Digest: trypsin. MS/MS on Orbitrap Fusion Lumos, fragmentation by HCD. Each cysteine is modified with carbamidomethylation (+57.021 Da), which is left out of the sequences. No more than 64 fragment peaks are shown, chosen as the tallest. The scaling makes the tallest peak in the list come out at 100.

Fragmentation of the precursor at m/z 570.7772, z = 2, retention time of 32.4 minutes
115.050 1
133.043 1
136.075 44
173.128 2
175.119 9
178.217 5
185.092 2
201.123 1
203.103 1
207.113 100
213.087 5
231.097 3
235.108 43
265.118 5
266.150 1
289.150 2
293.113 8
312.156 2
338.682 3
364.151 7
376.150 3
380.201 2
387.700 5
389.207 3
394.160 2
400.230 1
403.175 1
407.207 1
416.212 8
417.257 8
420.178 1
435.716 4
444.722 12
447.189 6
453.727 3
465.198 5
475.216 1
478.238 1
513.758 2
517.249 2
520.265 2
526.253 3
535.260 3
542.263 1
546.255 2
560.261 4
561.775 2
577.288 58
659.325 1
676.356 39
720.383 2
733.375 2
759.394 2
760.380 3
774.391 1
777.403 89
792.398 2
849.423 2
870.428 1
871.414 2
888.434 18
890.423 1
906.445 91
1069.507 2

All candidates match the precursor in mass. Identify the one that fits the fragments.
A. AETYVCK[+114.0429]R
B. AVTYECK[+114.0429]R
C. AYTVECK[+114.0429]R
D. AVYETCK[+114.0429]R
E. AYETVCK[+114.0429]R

AYETVCK[+114.0429]R, candidate E.

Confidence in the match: confident
Labelled peaks: 175.119 = y1 | 417.257 = y2 | 577.288 = y3 | 676.356 = y4 | 338.682 = y4(2+) | 777.403 = y5 | 389.207 = y5(2+) | 906.445 = y6 | 453.727 = y6(2+) | 1069.507 = y7 | 535.260 = y7(2+) | 235.108 = b2 | 364.151 = b3 | 465.198 = b4 | 400.230 = y2-NH3 | 560.261 = y3-NH3 | 659.325 = y4-NH3 | 759.394 = y5-H2O | 760.380 = y5-NH3 | 380.201 = y5-H2O(2+) | 888.434 = y6-H2O | 444.722 = y6-H2O(2+) | 526.253 = y7-H2O(2+) | 447.189 = b4-H2O | 546.255 = b5-H2O | 207.113 = a2 | 561.775 = precursor-H2O(2+) | 173.128 = int TV-CO | 201.123 = int TV | 203.103 = int ET-CO | 213.087 = int ET-H2O | 231.097 = int ET | 265.118 = int YE-CO | 293.113 = int YE | 376.150 = int YET-H2O | 394.160 = int YET | 403.175 = int CK[+114.0429] | 133.043 = imm C(cam) | 136.075 = imm Y